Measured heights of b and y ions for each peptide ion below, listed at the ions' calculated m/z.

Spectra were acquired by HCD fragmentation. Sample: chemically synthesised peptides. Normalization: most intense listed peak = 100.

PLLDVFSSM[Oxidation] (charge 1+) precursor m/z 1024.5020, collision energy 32
(166.053,7.0) [y1]
(211.144,30.0) [b2]
(253.085,13.0) [y2]
(324.228,16.0) [b3]
(340.117,10.0) [y3]
(439.255,100.0) [b4]
(487.186,10.0) [y4]
(538.324,31.0) [b5]
(685.392,13.0) [b6]
(772.424,5.0) [b7]
(859.456,2.0) [b8]

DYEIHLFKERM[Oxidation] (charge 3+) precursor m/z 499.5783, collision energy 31
(166.053,2.0) [y1]
(279.098,19.0) [b2]
(290.150,2.0) [y4++]
(322.154,4.0) [y2]
(363.684,3.0) [y5++]
(408.140,6.0) [b3]
(420.226,6.0) [y6++]
(451.197,10.0) [y3]
(488.755,56.0) [y7++]
(545.297,45.0) [y8++]
(579.292,13.0) [y4]
(609.819,100.0) [y9++]
(658.283,1.0) [b5]
(691.350,9.0) [y10++]
(726.360,23.0) [y5]
(839.444,20.0) [y6]
(976.503,4.0) [y7]

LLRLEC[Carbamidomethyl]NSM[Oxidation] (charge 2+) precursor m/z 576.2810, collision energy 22
(166.053,100.0) [y1]
(227.175,10.0) [b2]
(253.085,56.0) [y2]
(367.128,16.0) [y3]
(383.277,24.0) [b3]
(450.242,8.0) [b7++]
(493.758,20.0) [b8++]
(496.361,14.0) [b4]
(519.739,4.0) [y8++]
(527.159,35.0) [y4]
(625.403,59.0) [b5]
(656.201,11.0) [y5]
(769.286,15.0) [y6]
(785.434,34.0) [b6]
(899.477,84.0) [b7]
(925.387,28.0) [y7]
(986.509,94.0) [b8]

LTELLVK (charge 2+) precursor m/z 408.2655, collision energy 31
(147.113,60.0) [y1]
(215.139,40.0) [b2]
(246.181,80.0) [y2]
(344.182,100.0) [b3]
(351.723,2.0) [y6++]
(359.265,36.0) [y3]
(457.266,38.0) [b4]
(472.349,32.0) [y4]
(570.350,1.0) [b5]
(601.392,50.0) [y5]
(702.440,81.0) [y6]